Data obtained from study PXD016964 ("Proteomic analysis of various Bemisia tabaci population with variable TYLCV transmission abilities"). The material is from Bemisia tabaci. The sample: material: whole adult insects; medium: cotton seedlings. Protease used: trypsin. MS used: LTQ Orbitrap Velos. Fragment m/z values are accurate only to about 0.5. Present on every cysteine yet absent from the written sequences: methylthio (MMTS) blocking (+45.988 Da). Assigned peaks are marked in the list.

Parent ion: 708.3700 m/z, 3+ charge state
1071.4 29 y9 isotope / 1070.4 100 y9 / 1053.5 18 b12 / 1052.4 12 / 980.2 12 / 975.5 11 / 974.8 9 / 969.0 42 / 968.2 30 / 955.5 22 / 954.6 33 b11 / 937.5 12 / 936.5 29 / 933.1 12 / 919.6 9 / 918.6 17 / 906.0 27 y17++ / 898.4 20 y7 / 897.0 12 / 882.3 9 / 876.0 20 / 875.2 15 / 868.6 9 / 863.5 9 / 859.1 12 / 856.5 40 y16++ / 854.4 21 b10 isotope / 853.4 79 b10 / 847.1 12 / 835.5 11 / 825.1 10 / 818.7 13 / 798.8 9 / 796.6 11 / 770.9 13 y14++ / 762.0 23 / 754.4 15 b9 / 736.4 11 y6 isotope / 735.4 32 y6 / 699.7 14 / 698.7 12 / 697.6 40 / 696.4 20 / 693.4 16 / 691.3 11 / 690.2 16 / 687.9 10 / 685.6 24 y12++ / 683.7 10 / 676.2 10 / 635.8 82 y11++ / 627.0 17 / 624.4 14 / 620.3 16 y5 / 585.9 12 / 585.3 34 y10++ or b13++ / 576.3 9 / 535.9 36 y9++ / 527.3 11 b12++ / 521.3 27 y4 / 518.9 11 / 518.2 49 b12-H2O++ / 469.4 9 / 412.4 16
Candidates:
1) AGLAVGDGLVTVN[Deamidated]GYDVFNLK: near certain
Calculated mass: 2122.0946 Da | Cleavages seen: 11 of 20 | Taxon: Bemisia tabaci | Stretches of unproven order: A1-A4, G6-D7, G8-L9, N13-G14, F18-K21